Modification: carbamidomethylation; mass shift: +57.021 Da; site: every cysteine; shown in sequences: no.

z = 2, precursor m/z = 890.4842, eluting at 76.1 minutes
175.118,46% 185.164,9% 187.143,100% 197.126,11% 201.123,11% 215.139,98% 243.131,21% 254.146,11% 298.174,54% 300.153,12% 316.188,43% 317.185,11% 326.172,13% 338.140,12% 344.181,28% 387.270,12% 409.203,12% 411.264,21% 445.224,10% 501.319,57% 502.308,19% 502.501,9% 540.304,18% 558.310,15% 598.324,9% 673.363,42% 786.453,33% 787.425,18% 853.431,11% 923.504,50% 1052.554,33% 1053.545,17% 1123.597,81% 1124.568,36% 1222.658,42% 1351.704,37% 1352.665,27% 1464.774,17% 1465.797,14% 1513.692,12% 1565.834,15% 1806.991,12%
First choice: TLTLEVAQ(deam)HLGDNLVR
Estimated probability: 99%
Close rivals: -
Modified residues: deamidation on Q8 | Molecular formula: C77H130N22O26 | Explained intensity: 75% | Cleavages seen: 12 of 15 | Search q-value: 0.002 | Species: Mycobacterium tuberculosis | Observed mass: 1778.954 Da
Fragment ions: 187.143: a2, 215.139: b2, 1123.597: y10, 501.319: y4, 298.174: b3-H2O, 923.504: y8, 175.118: y1, 316.188: b3, 673.363: y6, 1222.658: y11, 1351.704: y12, 1052.554: y9, 786.453: y7, 344.181: int. TLE, 411.264: b4-H2O, 540.304: b5-H2O, 1464.774: y13, 558.310: b5, 1565.834: y14, 326.172: int. TLE-H2O, 387.270: y3, 197.126: b2-H2O, 598.324: y5-H2O

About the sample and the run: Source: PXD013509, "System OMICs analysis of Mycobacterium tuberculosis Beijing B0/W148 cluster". Organism(s): Mycobacterium tuberculosis. Experimental condition: material: cells; medium: Middlebrook 7H9 with OADC; extract: whole-cell lysate, in-gel trypsin digest. Proteins were digested with trypsin. Spectra were acquired on Q Exactive.